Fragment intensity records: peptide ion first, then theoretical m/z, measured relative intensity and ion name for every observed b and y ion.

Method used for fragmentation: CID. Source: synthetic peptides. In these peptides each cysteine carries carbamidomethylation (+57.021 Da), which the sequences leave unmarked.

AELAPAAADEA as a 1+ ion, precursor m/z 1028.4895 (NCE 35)
482.261 / 40 b5
553.298 / 120 b6
624.335 / 240 b7
695.372 / 260 b8
810.399 / 310 b9
939.442 / 999 b10
957.452 / 40 y10

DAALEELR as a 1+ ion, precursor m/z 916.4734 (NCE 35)
288.203 / 80 y2
417.246 / 60 y3
500.235 / 20 b5
629.278 / 30 b6
659.372 / 20 y5
730.409 / 40 y6
742.362 / 20 b7
801.446 / 999 y7

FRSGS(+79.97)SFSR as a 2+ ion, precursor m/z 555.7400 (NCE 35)
175.119 / 180 y1
224.619 / 10 b4^2
262.151 / 140 y2
304.177 / 290 b2
360.639 / 20 y6^2
391.209 / 160 b3
404.155 / 10 y7^2
409.219 / 999 y3
448.230 / 110 b4
468.684 / 60 b8^2
482.206 / 100 y8^2
496.251 / 30 y4
663.250 / 20 y5
702.261 / 80 b6
720.271 / 90 y6
807.303 / 380 y7
849.329 / 40 b7
936.361 / 50 b8
963.404 / 20 y8

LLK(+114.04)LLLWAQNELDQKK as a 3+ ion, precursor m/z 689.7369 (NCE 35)
227.175 / 60 b2
235.160 / 20 b3^2
259.650 / 10 y4^2
275.208 / 20 y2
316.192 / 20 y5^2
348.244 / 20 b5^2
380.714 / 30 y6^2
403.266 / 90 y3
437.735 / 70 y7^2
469.313 / 420 b3
497.826 / 60 b7^2
501.764 / 40 y8^2
518.293 / 90 y4
533.345 / 30 b8^2
537.283 / 160 y9^2
582.397 / 190 b4
597.374 / 100 b9^2
630.323 / 230 y10^2
631.377 / 320 y5
654.395 / 70 b10^2
695.481 / 50 b5
718.917 / 50 b11^2
743.407 / 390 y12^2
760.420 / 60 y6
775.459 / 10 b12^2
799.949 / 649 y13^2
808.565 / 170 b6
832.972 / 40 b13^2
874.463 / 180 y7
897.001 / 30 b14^2
921.018 / 999 y14^2
961.049 / 50 b15^2
977.560 / 210 y15^2
994.645 / 60 b7
1002.521 / 60 y8
1065.682 / 50 b8
1073.559 / 100 y9
1193.740 / 40 b9
1259.638 / 30 y10

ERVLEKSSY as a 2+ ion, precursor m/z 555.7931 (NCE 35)
182.081 / 353 y1
269.113 / 441 y2
356.145 / 162 y3
378.224 / 15 b6^2
413.221 / 147 y7^2
421.740 / 29 b7^2
465.256 / 999 b8^2
484.240 / 132 y4
491.272 / 88 y8^2
627.346 / 103 b5
755.441 / 294 b6
825.435 / 44 y7
842.473 / 646 b7
929.505 / 514 b8

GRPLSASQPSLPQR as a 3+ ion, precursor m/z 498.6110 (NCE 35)
200.619 / 20 y3^2
291.672 / 20 b6^2
335.188 / 100 b7^2
349.203 / 659 y6^2
399.217 / 999 b8^2
400.230 / 190 y3
413.233 / 30 y7^2
424.267 / 10 b4
447.743 / 70 b9^2
456.749 / 30 y8^2
491.259 / 40 b10^2
492.267 / 110 y9^2
511.299 / 20 b5
513.314 / 30 y4
547.801 / 170 b11^2
582.336 / 110 b6
600.346 / 40 y5
640.852 / 440 y12^2
669.368 / 40 b7
697.399 / 829 y6
797.426 / 270 b8

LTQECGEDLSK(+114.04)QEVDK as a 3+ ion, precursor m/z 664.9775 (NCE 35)
215.139 / 100 b2
262.140 / 80 y2
343.198 / 20 b3
361.208 / 60 y3
430.727 / 90 y6^2
472.240 / 90 b4
474.243 / 160 y7^2
490.251 / 100 y4
530.785 / 220 y8^2
588.299 / 899 y9^2
618.309 / 180 y5
632.271 / 60 b5
652.820 / 130 y10^2
681.331 / 310 y11^2
688.312 / 20 b11^2
689.292 / 20 b6
752.341 / 20 b12^2
761.346 / 290 y12^2
816.862 / 260 b13^2
818.335 / 200 b7
825.867 / 999 y13^2
860.447 / 90 y6
866.396 / 30 b14^2
889.897 / 809 y14^2
923.910 / 70 b15^2
933.362 / 110 b8
940.421 / 290 y15^2
947.479 / 190 y7
1046.446 / 30 b9
1060.563 / 30 y8
1133.478 / 10 b10
1175.590 / 30 y9

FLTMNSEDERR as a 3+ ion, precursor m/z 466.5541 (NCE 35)
166.114 / 20 y2^2
230.635 / 100 y3^2
261.160 / 140 b2
362.207 / 20 b3
453.207 / 40 y7^2
460.263 / 340 y3
518.727 / 100 y8^2
569.251 / 999 y9^2
625.793 / 90 y10^2

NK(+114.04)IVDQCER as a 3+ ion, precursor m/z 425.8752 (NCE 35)
175.119 / 70 y1
232.600 / 30 y3^2
235.640 / 110 b3^2
285.174 / 120 b4^2
296.629 / 90 y4^2
304.162 / 170 y2
342.687 / 150 b5^2
354.142 / 330 y5^2
357.188 / 559 b2
403.677 / 360 y6^2
406.717 / 490 b6^2
460.219 / 999 y7^2
464.192 / 340 y3
470.272 / 220 b3
486.732 / 100 b7^2
551.253 / 30 b8^2
569.341 / 130 b4
581.288 / 180 y8^2
592.251 / 100 y4
684.367 / 80 b5
707.278 / 150 y5
806.346 / 40 y6
812.426 / 20 b6